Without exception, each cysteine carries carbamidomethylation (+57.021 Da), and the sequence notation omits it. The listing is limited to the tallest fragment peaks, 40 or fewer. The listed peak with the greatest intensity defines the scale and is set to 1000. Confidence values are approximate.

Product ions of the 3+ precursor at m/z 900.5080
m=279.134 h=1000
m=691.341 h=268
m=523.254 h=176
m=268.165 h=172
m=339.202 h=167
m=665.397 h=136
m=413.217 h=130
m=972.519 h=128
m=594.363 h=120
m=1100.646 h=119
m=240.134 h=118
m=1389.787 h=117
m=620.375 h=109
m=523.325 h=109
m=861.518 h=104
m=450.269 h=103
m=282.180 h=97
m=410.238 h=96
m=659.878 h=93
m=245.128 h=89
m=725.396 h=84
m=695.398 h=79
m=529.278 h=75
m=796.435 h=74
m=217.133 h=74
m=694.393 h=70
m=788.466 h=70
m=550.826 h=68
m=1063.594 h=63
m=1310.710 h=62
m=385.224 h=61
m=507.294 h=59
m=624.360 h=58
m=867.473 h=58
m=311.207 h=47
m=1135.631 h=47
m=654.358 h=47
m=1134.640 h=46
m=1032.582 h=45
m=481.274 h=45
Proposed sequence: LAAPAVAAPVPAAFAAPAVAPALPAPFPY (strong)
Formula: C133H199N29O31; Precursor error: +5.0 ppm; Bonds covered: 10 of 28; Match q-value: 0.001; Residues the ladder does not order: L1-V6, P9-V10, P11-A13, F14-A16, P17-A20, P21-L23, P24-A25, P26-F27, P28-Y29
Peaks accounted for: 217.133 = internal PF-CO; 240.134 = internal AAP; 245.128 = internal PF; 268.165 = internal PAV; 279.134 = y2; 282.180 = internal PAL; 339.202 = internal APAV; 410.238 = internal PAVAA; 413.217 = internal PAPF; 450.269 = internal PALPA; 507.294 = internal PAVAAP; 523.254 = y4; 523.325 = b6; 529.278 = internal PAAFAA; 594.363 = b7; 665.397 = b8; 691.341 = y6; 861.518 = b10; 972.519 = y9; 1100.646 = b13; 1310.710 = y13; 1389.787 = b16

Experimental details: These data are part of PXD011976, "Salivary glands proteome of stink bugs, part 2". The sample was sourced from Nezara viridula. Recorded for this sample: material: salivary glands; sex and stage: mature female; extract: soluble protein extract, trypsin digest. The peptides result from digestion with trypsin. Instrument for these spectra: Q Exactive Plus.